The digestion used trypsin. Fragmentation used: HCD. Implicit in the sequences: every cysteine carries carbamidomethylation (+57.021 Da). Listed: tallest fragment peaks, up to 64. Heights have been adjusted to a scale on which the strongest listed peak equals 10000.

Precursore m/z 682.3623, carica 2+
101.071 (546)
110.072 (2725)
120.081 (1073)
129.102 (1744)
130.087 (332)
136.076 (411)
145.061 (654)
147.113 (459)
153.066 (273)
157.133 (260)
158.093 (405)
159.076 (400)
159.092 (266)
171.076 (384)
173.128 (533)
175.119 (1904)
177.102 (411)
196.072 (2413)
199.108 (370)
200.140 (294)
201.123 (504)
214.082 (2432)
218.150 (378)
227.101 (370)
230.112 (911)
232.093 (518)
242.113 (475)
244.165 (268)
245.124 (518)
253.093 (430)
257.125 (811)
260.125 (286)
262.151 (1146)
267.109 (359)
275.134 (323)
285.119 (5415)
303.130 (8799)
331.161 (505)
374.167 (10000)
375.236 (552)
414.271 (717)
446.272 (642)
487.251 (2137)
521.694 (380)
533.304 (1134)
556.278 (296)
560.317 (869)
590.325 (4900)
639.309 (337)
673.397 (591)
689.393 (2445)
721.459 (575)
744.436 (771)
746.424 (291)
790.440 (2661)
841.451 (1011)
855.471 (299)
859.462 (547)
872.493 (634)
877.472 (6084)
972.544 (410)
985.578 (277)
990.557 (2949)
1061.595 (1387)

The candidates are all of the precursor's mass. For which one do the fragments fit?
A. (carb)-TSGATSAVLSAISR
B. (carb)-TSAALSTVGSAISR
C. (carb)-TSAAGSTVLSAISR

(B)
Matches among the b and y ions: 7 for A, 16 for B and 11 for C.

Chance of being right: 99%
Peak annotations: {"b1": 145.061, "y1-17": 158.093, "internal-SA": 159.076, "internal-LS-28": 173.128, "y1": 175.119, "internal-LS": 201.123, "b2-18": 214.082, "internal-SAA": 230.112, "b2": 232.093, "y2-17": 245.124, "y2": 262.151, "a3": 275.134, "b3-18": 285.119, "b3": 303.130, "b4": 374.167, "y3": 375.236, "y4": 446.272, "b5": 487.251, "y5": 533.304, "b6-18": 556.278, "y6": 590.325, "y7": 689.393, "y8": 790.440, "y9-18": 859.462, "y9": 877.472, "y10-18": 972.544, "y10": 990.557, "y11": 1061.595}